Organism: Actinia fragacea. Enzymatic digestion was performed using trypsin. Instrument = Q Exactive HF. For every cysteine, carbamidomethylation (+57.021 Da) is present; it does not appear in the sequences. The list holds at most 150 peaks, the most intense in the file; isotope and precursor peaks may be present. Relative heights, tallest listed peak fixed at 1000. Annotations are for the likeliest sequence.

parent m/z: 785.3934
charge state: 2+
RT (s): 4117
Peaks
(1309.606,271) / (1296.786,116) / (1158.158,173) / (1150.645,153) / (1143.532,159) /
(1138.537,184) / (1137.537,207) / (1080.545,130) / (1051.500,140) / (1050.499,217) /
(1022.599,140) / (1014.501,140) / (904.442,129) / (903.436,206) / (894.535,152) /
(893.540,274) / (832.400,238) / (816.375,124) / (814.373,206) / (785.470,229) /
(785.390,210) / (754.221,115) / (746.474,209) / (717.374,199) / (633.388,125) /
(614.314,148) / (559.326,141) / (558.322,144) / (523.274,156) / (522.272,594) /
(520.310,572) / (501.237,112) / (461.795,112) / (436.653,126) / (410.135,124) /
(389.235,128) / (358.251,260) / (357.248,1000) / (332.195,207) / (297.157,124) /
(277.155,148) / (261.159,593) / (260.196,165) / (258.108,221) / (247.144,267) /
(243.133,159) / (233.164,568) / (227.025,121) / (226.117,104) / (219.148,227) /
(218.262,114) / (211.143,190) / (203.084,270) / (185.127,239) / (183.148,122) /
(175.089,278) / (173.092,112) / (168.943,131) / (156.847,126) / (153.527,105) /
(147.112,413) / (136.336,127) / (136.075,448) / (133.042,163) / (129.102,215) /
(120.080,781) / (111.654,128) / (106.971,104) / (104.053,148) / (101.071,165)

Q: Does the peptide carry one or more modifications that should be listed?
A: No, there is none to report.

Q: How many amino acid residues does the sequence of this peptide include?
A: 15 amino acid residues.

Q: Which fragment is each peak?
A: 120.08 is imm. F, 261.16 is b2, 233.16 is a2, 147.11 is y1, 832.40 is y8, 258.11 is int. ADA, 1050.50 is y10, 129.10 is y1-18, 785.39 is precursor^2, 332.20 is b3, 1137.54 is y11, 903.44 is y9, 717.37 is y7, 1138.54 is y11 13C, 1051.50 is y10 13C, 904.44 is y9 13C, 389.24 is y3

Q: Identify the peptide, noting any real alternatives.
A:
  IFATSFADAAADLEK [near certain, 99%]

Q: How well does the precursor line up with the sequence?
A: Error in ppm: 0.0 (calculated m/z 785.3934).

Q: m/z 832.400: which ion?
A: Ion y8 is the peak at m/z 832.400: the last 8 residues (DAAADLEK), charge 1+.

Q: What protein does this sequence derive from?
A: Peroxin-19 (LOC116295306, A0A6P8HUJ7, Actinia tenebrosa), residues 89 to 103.

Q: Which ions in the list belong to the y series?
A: y1, y3, y7, y8, y9, y10 and y11.